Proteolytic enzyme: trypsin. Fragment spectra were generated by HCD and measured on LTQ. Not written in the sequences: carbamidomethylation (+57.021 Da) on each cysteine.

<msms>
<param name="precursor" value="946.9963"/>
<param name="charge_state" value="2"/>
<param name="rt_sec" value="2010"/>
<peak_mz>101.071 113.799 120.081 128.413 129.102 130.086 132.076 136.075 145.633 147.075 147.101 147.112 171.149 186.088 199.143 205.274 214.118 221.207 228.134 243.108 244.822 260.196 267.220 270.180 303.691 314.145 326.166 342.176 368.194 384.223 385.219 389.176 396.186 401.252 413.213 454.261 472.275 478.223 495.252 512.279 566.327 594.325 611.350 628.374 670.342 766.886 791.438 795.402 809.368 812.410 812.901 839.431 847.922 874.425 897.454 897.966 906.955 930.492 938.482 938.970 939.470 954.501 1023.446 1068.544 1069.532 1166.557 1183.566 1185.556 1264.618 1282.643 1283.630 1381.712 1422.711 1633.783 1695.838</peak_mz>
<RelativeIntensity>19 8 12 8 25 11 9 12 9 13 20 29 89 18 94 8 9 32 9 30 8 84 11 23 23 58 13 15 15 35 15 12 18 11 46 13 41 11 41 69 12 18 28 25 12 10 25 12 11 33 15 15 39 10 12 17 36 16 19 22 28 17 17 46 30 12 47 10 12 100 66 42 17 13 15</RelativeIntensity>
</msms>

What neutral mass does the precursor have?
Taking the proton mass 1.00728 off the m/z and then multiplying by 2 gives 1891.978 Da.

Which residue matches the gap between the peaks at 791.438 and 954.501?
The observed gap, 163.063, agrees with the residue mass of tyrosine (Y), 163.063.

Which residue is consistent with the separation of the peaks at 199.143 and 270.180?
Difference 71.037, in line with alanine (A) (residue mass 71.037).

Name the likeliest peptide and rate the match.
VVANQVVDNYYRPDLK - firm

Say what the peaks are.
101.071  immonium Q
129.102  y1-H2O
130.086  y1-NH3
136.075  immonium Y
147.112  y1
171.149  a2
186.088  int. AN
199.143  b2
228.134  int. QV
243.108  int. NQ
260.196  y2
270.180  b3
314.145  int. ANQ
342.176  int. NQV
384.223  b4
413.213  int. VANQ
454.261  y4-H2O
472.275  y4
495.252  b5-NH3
512.279  b5
594.325  b6-NH3
611.350  b6
628.374  y5
791.438  y6
812.410  y13^2
847.922  y14^2
897.454  y15^2
938.482  p-NH3^2
954.501  y7
1068.544  y8
1166.557  y9-NH3
1183.566  y9
1264.618  y10-H2O
1282.643  y10
1381.712  y11
1633.783  b14

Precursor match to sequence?
With a calculated m/z of 946.9969, the error comes to -0.6 ppm.

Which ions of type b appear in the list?
b2, b3, b4, b5, b6 and b14.

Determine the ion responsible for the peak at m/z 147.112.
The ion observed at m/z 147.112 is y1. It represents the last residue (K), charge 1+.